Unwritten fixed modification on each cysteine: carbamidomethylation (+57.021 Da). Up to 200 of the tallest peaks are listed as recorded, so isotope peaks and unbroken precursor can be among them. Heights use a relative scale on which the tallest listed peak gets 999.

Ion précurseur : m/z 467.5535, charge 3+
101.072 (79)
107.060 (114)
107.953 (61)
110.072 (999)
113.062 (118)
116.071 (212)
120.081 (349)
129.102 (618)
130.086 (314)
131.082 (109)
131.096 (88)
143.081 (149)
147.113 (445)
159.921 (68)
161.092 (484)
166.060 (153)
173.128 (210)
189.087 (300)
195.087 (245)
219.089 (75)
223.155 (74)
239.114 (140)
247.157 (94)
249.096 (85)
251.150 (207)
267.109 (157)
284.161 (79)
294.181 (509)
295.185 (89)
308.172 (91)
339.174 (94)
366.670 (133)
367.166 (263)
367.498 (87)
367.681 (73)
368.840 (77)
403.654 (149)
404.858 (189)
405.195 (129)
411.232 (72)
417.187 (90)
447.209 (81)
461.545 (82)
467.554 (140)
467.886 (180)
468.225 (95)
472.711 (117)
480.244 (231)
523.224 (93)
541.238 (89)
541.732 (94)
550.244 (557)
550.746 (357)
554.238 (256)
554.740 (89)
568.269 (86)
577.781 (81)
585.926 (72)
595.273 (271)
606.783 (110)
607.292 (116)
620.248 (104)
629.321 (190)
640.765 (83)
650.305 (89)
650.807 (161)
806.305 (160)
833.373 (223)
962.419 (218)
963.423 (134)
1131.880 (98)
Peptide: TSLHETHDGEFK (0.99)
Mods: none
Chemical formula: C60H89N17O22
Explained intensity: 72%
Taxon: Physcomitrium patens
Residues whose order the peaks leave open: G9-E10
Fragment annotation:
* 110.072 = imm H
* 129.102 = y1-H2O
* 550.244 = y9++
* 294.181 = y2
* 161.092 = a2
* 147.113 = y1
* 550.746 = y9++ 13C
* 120.081 = imm F
* 130.086 = y1-NH3
* 189.087 = b2
* 595.273 = y5
* 367.166 = y9+++
* 554.238 = b10++
* 480.244 = y4
* 833.373 = y7
* 962.419 = y8
* 251.150 = internal LH
* 404.858 = y10+++
* 467.886 = p+++ 13C
* 267.109 = internal HE
* 239.114 = internal TH
* 467.554 = p+++
* 963.423 = y8 13C
* 366.670 = y6++
* 405.195 = y10+++ 13C
* 472.711 = y8-H2O++
* 606.783 = y10++
* 468.225 = p+++ 13C2
* 541.732 = y9-NH3++
* 417.187 = y7++
* 541.238 = y9-H2O++
* 295.185 = y2 13C
* 554.740 = b10++ 13C
* 650.305 = y11++
* 367.498 = y9+++ 13C
* 568.269 = b5
* 249.096 = internal HE-H2O
* 461.545 = p-H2O+++
* 284.161 = b3-H2O
* 223.155 = internal LH-CO

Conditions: Sample from Physcomitrium patens. Conditions of this sample: material: protonema; treatment: low light; mixed genotypes: wild type background (plastid roGFP2 sensor line) and gr1 knockout. Digestion protease: trypsin. Acquisition: HCD on Q Exactive.